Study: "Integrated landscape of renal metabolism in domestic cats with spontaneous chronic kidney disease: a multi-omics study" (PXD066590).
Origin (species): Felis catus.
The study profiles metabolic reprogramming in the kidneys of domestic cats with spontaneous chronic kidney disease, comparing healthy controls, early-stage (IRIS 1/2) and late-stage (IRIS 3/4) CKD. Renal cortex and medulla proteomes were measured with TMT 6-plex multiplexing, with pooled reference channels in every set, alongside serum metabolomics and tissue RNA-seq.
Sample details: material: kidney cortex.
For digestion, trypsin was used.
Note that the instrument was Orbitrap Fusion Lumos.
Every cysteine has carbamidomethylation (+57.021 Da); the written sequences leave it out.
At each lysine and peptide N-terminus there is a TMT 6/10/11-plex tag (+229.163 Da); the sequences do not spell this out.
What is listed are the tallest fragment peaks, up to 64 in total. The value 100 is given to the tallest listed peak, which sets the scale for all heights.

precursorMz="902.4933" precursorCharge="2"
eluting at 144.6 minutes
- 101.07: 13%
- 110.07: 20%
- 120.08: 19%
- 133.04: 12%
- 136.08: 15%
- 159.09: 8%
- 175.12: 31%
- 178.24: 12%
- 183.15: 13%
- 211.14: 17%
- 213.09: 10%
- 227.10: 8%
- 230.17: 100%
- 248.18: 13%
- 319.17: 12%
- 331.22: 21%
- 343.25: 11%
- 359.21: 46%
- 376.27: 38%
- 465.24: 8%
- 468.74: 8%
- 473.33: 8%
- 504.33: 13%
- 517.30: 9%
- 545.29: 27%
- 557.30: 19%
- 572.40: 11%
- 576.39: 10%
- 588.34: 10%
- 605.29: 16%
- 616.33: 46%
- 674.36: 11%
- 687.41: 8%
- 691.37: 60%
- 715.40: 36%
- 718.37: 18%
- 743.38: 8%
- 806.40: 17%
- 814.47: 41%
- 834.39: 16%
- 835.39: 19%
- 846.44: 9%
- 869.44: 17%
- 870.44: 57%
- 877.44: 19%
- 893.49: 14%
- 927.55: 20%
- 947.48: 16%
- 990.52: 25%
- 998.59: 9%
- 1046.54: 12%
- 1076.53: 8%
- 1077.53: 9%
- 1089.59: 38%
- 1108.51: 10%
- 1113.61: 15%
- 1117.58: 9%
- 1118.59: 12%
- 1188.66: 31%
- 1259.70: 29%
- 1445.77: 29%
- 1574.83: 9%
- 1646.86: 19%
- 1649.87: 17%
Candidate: EWAVVLADTAVTSGR
Confidence: 0.99
Other possibilities: none
Mods: only the fixed ones; Molecular formula: C77[13C]4H131N20[15N]O25; Theoretical neutral mass: 1802.9730 Da; Share of listed intensity explained: 55%; Bond coverage: 10 of 14; Protein: B30.2/SPRY domain-containing protein (SPRYD4, A0ABI7XBX6); Species: Felis catus; Order not fixed by the main ion series: T9-T12, S13-G14
Annotated peaks: imm. W = 159.09; y1 = 175.12; cleaved tag = 230.17; y3 = 319.17; a1 = 331.22; b1 = 359.21; a2 = 517.30; b2 = 545.29; a3 = 588.34; b3 = 616.33; a4 = 687.41; y7 = 691.37; b4 = 715.40; y8 = 806.40; b5 = 814.47; y9 = 877.44; prec-H2O^2 = 893.49; b6 = 927.55; y10 = 990.52; b7 = 998.59; y11 = 1089.59; b8 = 1113.61; y12 = 1188.66; y13 = 1259.70; y14 = 1445.77